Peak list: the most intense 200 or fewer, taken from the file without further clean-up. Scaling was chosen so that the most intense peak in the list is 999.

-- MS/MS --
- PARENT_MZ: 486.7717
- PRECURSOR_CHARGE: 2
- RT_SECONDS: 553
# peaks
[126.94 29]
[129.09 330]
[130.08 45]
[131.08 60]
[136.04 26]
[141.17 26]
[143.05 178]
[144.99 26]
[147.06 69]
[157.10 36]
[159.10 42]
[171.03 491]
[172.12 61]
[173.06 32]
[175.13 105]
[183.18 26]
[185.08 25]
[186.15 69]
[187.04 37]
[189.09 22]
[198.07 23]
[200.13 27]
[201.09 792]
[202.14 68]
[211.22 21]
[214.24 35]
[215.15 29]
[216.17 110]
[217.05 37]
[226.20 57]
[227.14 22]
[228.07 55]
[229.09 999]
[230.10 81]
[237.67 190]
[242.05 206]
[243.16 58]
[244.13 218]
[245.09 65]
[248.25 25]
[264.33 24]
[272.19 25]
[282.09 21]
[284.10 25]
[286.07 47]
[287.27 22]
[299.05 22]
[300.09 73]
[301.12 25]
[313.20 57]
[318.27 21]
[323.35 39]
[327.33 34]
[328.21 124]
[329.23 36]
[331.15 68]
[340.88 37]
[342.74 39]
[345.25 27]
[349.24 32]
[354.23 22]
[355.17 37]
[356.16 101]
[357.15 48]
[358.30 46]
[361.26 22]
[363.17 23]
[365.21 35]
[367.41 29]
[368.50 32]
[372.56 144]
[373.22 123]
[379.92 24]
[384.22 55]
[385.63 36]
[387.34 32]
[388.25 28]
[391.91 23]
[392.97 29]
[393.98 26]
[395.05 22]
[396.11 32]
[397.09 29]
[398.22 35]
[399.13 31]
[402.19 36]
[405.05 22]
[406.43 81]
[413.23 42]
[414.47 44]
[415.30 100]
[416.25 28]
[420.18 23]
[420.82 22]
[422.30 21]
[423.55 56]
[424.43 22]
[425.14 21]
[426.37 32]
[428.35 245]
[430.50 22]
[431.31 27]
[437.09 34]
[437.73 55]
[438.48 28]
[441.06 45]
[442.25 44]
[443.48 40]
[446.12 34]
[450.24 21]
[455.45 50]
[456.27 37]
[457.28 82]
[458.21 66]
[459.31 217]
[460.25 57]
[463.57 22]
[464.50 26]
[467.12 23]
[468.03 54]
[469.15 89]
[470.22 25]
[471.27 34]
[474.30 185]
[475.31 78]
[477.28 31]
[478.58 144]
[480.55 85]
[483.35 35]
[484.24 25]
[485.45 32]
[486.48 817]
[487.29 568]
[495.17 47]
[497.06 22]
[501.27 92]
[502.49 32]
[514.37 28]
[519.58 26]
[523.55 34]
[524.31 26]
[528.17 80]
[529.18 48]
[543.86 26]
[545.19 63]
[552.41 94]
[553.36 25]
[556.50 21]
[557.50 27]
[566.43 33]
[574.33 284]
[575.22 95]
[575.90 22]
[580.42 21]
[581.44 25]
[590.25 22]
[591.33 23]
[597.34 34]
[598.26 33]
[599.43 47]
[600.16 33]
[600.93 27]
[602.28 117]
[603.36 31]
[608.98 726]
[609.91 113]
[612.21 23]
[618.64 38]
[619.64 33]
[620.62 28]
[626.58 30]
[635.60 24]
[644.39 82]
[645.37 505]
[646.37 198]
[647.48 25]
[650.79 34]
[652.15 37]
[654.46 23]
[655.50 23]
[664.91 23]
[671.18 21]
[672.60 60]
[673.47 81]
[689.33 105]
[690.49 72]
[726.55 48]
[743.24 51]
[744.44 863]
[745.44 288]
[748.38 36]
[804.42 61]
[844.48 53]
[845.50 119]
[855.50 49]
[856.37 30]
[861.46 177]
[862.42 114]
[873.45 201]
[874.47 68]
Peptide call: VEVADSKPK
Confidence in the match: high
Could also be: none in contention
Mods: none; Chemical formula: C42H73N11O15; Mass error: +0.1 ppm; Explained intensity: 31%; Bond coverage: 6 of 8; Measured neutral mass: 971.529 Da
Labelled peaks:
m/z 129.09: y1-H2O
m/z 201.09: a2
m/z 229.09: b2
m/z 244.13: y2
m/z 328.21: b3
m/z 459.31: y4
m/z 460.25: y4 M+1
m/z 574.33: y5
m/z 575.22: y5 M+1
m/z 645.37: y6
m/z 646.37: y6 M+1
m/z 744.44: y7
m/z 745.44: y7 M+1
m/z 873.45: y8
m/z 874.47: y8 M+1

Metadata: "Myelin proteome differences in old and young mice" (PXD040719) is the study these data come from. organism=Mus musculus. Conditions of this sample: strain: C57BL/6J; material: sciatic nerve myelin fraction (pooled nerves); extract: myelin isolated by sucrose gradient ultracentrifugation. Proteins were proteolysed with trypsin. The peptide ions were fragmented by HCD; the mass spectrometer was Orbitrap Fusion Lumos. Expect fragment mass errors of up to 0.5 m/z.